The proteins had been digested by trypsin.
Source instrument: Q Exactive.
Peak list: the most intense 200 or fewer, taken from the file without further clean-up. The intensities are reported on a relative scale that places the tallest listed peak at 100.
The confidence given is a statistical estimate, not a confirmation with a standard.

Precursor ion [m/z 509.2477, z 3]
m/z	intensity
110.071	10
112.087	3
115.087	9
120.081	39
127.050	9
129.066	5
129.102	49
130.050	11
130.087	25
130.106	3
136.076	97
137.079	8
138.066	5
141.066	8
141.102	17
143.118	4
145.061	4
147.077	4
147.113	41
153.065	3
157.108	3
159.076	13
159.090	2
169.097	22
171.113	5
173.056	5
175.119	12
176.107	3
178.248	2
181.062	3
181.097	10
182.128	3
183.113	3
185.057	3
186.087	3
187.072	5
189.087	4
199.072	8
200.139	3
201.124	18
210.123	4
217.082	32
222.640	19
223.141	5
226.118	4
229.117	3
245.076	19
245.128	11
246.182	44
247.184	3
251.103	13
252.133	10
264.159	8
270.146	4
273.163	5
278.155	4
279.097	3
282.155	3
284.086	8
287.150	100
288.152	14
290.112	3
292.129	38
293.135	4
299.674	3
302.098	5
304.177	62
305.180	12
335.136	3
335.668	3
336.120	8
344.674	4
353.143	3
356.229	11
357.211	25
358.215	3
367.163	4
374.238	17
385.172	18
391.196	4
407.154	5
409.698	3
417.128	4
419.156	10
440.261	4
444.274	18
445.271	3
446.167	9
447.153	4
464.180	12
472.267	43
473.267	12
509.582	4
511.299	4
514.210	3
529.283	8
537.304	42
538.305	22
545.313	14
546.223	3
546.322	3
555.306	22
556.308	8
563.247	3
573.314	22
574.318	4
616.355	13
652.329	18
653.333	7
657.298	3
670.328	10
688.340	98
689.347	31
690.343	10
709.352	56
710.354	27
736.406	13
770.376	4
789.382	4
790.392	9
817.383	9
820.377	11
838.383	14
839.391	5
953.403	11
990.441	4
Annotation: 147.113 (y1 +K), 246.182 (y2 +V), 374.238 (y3 +Q), 537.304 (y4 +Y), 652.329 (y5 +D), 709.352 (y6 +G), 304.177 (b2 +FR), 472.267 (b4 +PA), 573.314 (b5 +T), 688.340 (b6 +D), 344.674 (b6²⁺), 817.383 (b7 +E), 129.102 (y1-H2O), 130.087 (y1-NH3), 356.229 (y3-H2O), 357.211 (y3-NH3), 820.377 (y7-H2O), 287.150 (b2-NH3), 555.306 (b5-H2O), 278.155 (b5-H2O²⁺), 670.328 (b6-H2O), 335.668 (b6-H2O²⁺), 444.274 (a4), 141.102 (internal PA-CO), 145.061 (internal GD-CO), 159.076 (internal EG-CO), 169.097 (internal PA), 173.056 (internal GD), 187.072 (internal EG), 189.087 (internal TD-CO), 199.072 (internal TD-H2O), 217.082 (internal TD), 245.076 (internal DE), 251.103 (internal DY-CO), 252.133 (internal PAT-H2O), 270.146 (internal PAT), 279.097 (internal DY), 284.086 (internal DEG-H2O), 292.129 (internal YQ), 302.098 (internal DEG), 336.120 (internal GDY), 385.172 (internal PATD), 391.196 (internal YQV), 407.154 (internal DYQ), 417.128 (internal DEGD), 464.180 (internal GDYQ), 112.087 (imm R-NH3), 120.081 (imm F), 136.076 (imm Y), 130.106 (y1-H2O+i), 137.079 (imm Y+i), 247.184 (y2+i), 288.152 (b2-NH3+i), 293.135 (internal YQ+i), 305.180 (b2+i), 358.215 (y3-NH3+i), 473.267 (b4+i), 538.305 (y4+i), 556.308 (b5-H2O+i), 574.318 (b5+i), 653.333 (y5+i), 689.347 (b6+i), 710.354 (y6+i)
Shortlist:
1. FRPATDEGDYQVK [0.99]
Matched intensity: 77% | Bonds covered: 10 of 12 | Residues the ladder does not order: F1-R2, P3-A4